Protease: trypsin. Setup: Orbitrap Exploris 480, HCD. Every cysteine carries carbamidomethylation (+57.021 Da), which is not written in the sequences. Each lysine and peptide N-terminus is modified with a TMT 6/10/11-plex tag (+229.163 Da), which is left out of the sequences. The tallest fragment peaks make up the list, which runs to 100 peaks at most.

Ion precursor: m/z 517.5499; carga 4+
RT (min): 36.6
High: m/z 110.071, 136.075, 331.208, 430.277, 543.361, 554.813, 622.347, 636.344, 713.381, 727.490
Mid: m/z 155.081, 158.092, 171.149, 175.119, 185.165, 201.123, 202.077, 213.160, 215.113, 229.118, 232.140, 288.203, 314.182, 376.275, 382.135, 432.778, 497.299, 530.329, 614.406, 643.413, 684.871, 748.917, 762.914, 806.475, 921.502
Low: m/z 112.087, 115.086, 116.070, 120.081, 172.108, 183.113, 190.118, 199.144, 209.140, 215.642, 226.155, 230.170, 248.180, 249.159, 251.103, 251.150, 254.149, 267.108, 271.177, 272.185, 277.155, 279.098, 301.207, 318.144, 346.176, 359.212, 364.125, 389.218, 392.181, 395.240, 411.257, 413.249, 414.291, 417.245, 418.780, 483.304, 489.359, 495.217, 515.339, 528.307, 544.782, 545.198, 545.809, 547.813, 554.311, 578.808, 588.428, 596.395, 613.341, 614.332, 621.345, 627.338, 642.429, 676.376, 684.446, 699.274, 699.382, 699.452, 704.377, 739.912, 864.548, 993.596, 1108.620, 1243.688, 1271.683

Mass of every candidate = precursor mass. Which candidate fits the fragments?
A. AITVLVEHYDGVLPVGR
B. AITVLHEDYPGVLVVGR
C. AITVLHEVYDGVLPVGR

B

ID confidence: secure, 99%
Peak labels: b8 2+ 554.813, y4 430.277, y3 331.208, b9 2+ 636.344, y5 543.361, b5 727.490, b11 2+ 713.381, immonium H 110.071, immonium Y 136.075, y1 175.119, internal-VL-CO 185.165, b7 2+ 497.299, b6 2+ 432.778, b4 614.406, y2 232.140, y2-NH3 215.113, b10 2+ 684.871, internal-VL 213.160, y1-NH3 158.092, internal-HED 382.135, y3-NH3 314.182, internal-PG 155.081, internal-TV 201.123, b12 2+ 762.914, internal-VV-CO 171.149, b8 1108.620, b3 515.339, cleaved tag 230.170, b6 864.548, y7 699.452, b8-H2O 2+ 545.809, y6 642.429, b9 1271.683, b9-H2O 2+ 627.338, internal-PGV 254.149, y5 2+ 272.185, b4-H2O 596.395, internal-TV-H2O 183.113, internal-LHED 495.217, internal-LH 251.150, y4 2+ 215.642, immonium R-NH3 112.087, b11-H2O 2+ 704.377, internal-HE 267.108, b2 414.291, b7 993.596, internal-VV 199.144, b1 301.207, internal-HED-H2O 364.125, y4-NH3 413.249, internal-DY-CO 251.103, internal-HEDY 545.198, a9 1243.688, internal-YPG 318.144, internal-DY 279.098